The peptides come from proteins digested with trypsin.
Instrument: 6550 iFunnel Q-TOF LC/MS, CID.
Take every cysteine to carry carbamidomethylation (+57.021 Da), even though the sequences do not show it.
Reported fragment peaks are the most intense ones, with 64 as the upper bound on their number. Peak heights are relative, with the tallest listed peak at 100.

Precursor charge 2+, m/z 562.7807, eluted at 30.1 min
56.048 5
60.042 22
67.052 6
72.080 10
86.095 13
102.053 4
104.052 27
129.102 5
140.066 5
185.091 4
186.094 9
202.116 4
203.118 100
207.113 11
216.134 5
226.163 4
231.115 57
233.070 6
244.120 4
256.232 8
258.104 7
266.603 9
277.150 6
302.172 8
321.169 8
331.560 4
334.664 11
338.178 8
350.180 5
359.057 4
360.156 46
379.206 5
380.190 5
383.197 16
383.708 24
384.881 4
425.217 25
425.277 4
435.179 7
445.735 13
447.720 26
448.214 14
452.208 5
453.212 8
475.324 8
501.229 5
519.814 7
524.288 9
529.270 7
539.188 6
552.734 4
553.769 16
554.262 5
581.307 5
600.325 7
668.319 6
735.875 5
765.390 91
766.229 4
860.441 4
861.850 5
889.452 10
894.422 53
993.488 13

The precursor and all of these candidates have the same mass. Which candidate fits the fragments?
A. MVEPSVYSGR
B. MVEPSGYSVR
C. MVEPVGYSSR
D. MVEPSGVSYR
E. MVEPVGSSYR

D; MVEPSGVSYR. The b and y ions that match come to 8 for A, 9 for B, 7 for C, 11 for D and 9 for E.

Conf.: probable, 90%
Labelled peaks: 72.080 Imm-V | 104.052 Imm-M | 185.091 int(PS) | 203.118 a2 | 231.115 b2 | 338.178 y2 | 360.156 b3 | 383.197 y7(2+) | 425.217 y3 | 447.720 y8(2+) | 524.288 y4 | 553.769 p-18(2+) | 554.262 p-17(2+) | 581.307 y5 | 765.390 y7 | 894.422 y8 | 993.488 y9